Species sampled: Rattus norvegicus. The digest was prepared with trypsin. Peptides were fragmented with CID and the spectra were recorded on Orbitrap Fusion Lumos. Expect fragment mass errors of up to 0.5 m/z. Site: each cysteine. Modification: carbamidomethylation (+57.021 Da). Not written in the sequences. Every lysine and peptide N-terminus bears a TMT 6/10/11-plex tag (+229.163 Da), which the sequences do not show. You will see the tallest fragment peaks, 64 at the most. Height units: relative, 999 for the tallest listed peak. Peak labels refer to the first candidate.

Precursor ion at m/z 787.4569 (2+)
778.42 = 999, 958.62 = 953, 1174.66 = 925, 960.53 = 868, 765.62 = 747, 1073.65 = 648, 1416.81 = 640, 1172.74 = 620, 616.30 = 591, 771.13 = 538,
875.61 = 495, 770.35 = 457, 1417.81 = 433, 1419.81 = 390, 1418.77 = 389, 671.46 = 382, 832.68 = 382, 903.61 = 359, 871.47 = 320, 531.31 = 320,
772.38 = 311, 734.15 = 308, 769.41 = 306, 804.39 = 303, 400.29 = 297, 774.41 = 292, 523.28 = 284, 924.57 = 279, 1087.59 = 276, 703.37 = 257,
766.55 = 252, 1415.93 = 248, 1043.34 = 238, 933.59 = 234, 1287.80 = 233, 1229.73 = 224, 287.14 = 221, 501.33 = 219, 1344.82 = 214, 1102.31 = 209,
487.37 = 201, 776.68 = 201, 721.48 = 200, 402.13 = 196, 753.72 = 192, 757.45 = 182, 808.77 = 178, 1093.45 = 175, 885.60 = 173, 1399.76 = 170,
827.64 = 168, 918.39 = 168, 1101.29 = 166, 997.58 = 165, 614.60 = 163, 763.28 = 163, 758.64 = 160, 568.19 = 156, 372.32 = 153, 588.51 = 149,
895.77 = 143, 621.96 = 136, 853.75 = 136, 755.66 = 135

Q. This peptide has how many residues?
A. A total of 14 residues.

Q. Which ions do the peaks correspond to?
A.
- y4, 402.13
- y5, 501.33
- y7, 671.46
- y8, 770.35
- y9, 871.47
- y10, 958.62
- y11, 1087.59
- y12, 1174.66
- y13, 1287.80
- b1, 287.14
- b2, 400.29
- b3, 487.37
- b4, 616.30
- b5, 703.37
- b6, 804.39
- b7, 903.61
- b8, 960.53
- b9, 1073.65
- b10, 1172.74
- b11, 1229.73
- b13, 1399.76
- b7-H2O, 885.60
- a2, 372.32
- precursor-H2O 2+, 778.42

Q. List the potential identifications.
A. GLSESTVGIVGLGR (0.99)

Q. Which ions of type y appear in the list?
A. y4, y5, y7, y8, y9, y10, y11, y12 and y13.

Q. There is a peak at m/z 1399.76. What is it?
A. At m/z 1399.76 the ion is b13, which denotes the first 13 residues (GLSESTVGIVGLG), charge 1+.

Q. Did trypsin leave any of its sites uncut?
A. Count: 0.

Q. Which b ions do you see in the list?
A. b1, b2, b3, b4, b5, b6, b7, b8, b9, b10, b11 and b13.